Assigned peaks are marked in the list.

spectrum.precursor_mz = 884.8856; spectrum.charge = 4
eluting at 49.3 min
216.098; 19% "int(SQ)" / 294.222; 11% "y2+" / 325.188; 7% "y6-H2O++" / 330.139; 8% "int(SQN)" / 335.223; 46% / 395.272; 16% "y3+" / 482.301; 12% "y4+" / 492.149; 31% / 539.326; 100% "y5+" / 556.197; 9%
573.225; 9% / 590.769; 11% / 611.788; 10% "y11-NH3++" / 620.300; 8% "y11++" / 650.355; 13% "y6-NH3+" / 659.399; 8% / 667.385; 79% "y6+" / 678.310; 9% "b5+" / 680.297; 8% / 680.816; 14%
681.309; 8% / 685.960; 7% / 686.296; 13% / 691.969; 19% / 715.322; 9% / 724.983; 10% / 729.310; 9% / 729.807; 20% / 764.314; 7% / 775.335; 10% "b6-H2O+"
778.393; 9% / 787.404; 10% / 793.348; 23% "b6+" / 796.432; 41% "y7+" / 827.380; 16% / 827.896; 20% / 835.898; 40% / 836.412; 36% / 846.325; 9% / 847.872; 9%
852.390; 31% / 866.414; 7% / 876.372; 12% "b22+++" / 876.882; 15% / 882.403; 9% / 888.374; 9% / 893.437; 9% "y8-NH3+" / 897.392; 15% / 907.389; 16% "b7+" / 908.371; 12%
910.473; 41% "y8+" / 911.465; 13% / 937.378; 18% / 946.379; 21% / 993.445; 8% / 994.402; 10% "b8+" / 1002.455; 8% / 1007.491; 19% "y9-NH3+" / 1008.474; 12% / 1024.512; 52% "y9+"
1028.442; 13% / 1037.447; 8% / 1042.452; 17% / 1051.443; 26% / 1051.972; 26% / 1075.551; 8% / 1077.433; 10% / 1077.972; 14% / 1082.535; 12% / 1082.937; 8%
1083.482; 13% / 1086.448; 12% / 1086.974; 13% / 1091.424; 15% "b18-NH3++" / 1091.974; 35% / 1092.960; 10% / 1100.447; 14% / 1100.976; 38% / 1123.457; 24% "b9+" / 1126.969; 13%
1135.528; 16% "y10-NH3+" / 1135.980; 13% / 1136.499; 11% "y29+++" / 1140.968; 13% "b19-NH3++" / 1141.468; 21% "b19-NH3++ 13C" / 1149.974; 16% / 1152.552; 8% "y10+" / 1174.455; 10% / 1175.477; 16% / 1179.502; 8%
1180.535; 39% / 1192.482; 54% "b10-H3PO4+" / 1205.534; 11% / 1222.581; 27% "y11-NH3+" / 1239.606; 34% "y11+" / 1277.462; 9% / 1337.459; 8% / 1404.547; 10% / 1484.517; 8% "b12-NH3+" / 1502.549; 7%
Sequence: EER(+6.02)EQDNSES(+79.97)PNGR(+6.02)TS(+79.97)PLVSQNNEQGSTLR(+6.02)
Conf.: moderate, 70%
Alternative assignments: EER(+6.02)EQDNSES(+79.97)PNGR(+6.02)T(+79.97)SPLVSQNNEQGSTLR(+6.02) - very weak, 10%; anything else - very weak, 20%
Measured neutral mass: 3535.513 Da

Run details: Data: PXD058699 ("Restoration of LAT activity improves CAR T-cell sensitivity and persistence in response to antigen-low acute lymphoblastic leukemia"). Species of origin: Homo sapiens. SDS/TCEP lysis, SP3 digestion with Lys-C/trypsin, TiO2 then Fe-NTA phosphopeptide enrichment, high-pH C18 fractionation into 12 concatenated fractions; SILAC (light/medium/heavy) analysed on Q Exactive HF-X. The sample: strain: Jurkat (CD22BBz CAR clone) co-incubated with NALM6; material: cells; time: 15 min co-incubation; extract: phosphopeptides (TiO2 and Fe-NTA enrichment); fraction: high pH fraction 5. Digest: trypsin. Spectra were recorded on Q Exactive HF-X using HCD fragmentation.